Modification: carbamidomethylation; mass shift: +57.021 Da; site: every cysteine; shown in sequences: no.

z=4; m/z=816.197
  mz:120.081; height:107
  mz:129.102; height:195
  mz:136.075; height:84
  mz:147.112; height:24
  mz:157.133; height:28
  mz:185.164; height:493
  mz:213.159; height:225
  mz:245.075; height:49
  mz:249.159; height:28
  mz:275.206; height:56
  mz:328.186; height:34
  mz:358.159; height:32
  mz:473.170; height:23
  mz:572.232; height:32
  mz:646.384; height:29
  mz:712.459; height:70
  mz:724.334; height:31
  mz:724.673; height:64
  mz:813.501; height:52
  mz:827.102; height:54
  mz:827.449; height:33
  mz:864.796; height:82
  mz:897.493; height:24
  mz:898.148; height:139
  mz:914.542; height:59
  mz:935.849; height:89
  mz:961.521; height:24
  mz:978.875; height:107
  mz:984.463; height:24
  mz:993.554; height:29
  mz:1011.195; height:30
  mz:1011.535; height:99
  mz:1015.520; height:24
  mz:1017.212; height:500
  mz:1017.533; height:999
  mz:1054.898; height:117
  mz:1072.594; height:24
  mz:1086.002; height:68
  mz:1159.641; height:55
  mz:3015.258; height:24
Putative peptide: VLDELTLARTDLEMQIEGLKEELAYLKK
P(correct): 0.90
Modifications: none
Theoretical neutral mass: 3260.7578 Da
Bonds covered: 10 of 27
Protein: Keratin, type I cytoskeletal 19 (KRT19, P08727)
Position in protein: 189-216
Taxon: Homo sapiens
Precursor neutral mass: 3260.759 Da
Residues the ladder does not order: T6-L12, E13-E17, G18-K20, E21-L26
Peak identities:
- y26+++, 1017.212
- a2, 185.164
- b2, 213.159
- y1-H2O, 129.102
- y23+++, 898.148
- y27+++, 1054.898
- y25+++, 978.875
- y24+++, 935.849
- Imm-Y, 136.075
- y2, 275.206
- int(DE), 245.075
- b3, 328.186
- int(LDE), 358.159
- y11++, 646.384
- y8, 993.554
- y16++, 961.521
- y1, 147.112

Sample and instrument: The origin of the sample is Homo sapiens. Recorded for this sample: material: UPS1 protein standard spike-in; dose: 100 fmol UPS1; method: Q Exactive shotgun LC-MS/MS. The peptides come from proteins digested with trypsin. Fragmentation: HCD.